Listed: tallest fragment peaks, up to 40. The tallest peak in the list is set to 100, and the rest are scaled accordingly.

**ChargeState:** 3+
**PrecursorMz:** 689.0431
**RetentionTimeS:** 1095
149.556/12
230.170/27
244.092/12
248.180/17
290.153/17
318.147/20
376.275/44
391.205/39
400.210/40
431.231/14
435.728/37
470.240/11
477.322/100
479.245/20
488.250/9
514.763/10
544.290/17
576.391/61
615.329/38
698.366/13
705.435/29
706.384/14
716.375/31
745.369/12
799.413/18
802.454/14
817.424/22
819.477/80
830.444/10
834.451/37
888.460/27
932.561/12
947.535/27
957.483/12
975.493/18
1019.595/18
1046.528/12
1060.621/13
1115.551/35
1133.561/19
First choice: (tmt)-ADGAATTASASINEVTK(tmt)
Match probability: 99%
Alternative assignments: none found
Elemental formula: C81[13C]8H151N21[15N]2O32
Calculated mass: 2064.1105 Da
Precursor error: -1.4 ppm
Share of listed intensity explained: 65%
Bonds covered: 13 of 16
Protein match: t-SNARE coiled-coil homology domain-containing protein (CTHT_0060980, G0SF67)
What each peak is: 376.275 y1, 477.322 y2, 576.391 y3, 705.435 y4, 819.477 y5, 932.561 y6, 1019.595 y7, 544.290 b4, 615.329 b5, 716.375 b6, 817.424 b7, 888.460 b8, 975.493 b9, 1046.528 b10, 1133.561 b11, 802.454 y5-NH3, 698.366 b6-H2O, 799.413 b7-H2O, 957.483 b9-H2O, 1115.551 b11-H2O, 244.092 int NE, 230.170 cleaved tag

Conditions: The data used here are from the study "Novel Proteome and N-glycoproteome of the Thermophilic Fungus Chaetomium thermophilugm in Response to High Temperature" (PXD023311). The sample was obtained from Thermochaetoides thermophila. Sample details: strain: CGMCC 3.17990; material: mycelium; medium: CCM medium; time: 3 days growth; temperature: 30, 50 and 55 °C mixed in one TMT set; fraction: 13. Proteins were proteolysed with trypsin. Mass spectrometer: Q Exactive Plus. Fragmentation method: HCD.